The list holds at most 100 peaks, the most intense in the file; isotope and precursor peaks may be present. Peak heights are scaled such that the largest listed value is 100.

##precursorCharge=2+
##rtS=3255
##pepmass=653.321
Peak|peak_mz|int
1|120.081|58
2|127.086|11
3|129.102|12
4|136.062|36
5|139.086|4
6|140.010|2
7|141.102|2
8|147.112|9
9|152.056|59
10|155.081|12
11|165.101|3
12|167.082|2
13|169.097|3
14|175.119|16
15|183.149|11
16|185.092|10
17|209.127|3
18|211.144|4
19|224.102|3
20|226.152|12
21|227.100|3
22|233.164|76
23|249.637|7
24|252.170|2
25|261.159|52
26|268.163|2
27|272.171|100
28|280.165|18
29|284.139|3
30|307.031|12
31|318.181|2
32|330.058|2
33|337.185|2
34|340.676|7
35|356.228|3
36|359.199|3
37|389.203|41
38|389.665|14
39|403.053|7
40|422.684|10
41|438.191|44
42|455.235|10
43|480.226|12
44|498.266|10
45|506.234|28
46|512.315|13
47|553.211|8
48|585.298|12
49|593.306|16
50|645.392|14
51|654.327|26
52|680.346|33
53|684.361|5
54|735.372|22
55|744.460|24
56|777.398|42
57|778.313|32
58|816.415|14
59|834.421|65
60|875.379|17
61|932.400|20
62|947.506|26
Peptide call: FLLGPPQGGS(+79.97)PR
Chance of being right: 0.99
Could also be: none found
Mods: phosphorylation on S10
Formula: C56H89N16O18P
Source protein: Structure-specific endonuclease subunit SLX4 (SLX4, Q8IY92)
Neutral mass: 1304.627 Da
Order not fixed by the main ion series: F1-L2, P6-Q7, G8-S10
Assigned peaks: {"120.081": "Imm-F", "127.086": "internal-GP-CO", "155.081": "internal-GP", "175.119": "y(1)+", "233.164": "a(2)+", "261.159": "b(2)+", "268.163": "internal-LGP", "272.171": "y(2)+", "340.676": "y(7)-H3PO4++", "389.203": "y(8)-H3PO4++", "389.665": "y(7)++", "438.191": "y(8)++", "455.235": "y(5)-H3PO4+", "553.211": "y(5)+", "680.346": "y(7)-H3PO4+", "777.398": "y(8)-H3PO4+", "834.421": "y(9)-H3PO4+", "875.379": "y(8)+", "932.400": "y(9)+", "947.506": "y(10)-H3PO4+"}

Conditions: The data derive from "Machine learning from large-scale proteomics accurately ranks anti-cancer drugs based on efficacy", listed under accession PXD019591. The analysed material came from Homo sapiens. Experimental condition: material: cancer cell line. Digested with trypsin. For these measurements the instrument was Q Exactive Plus.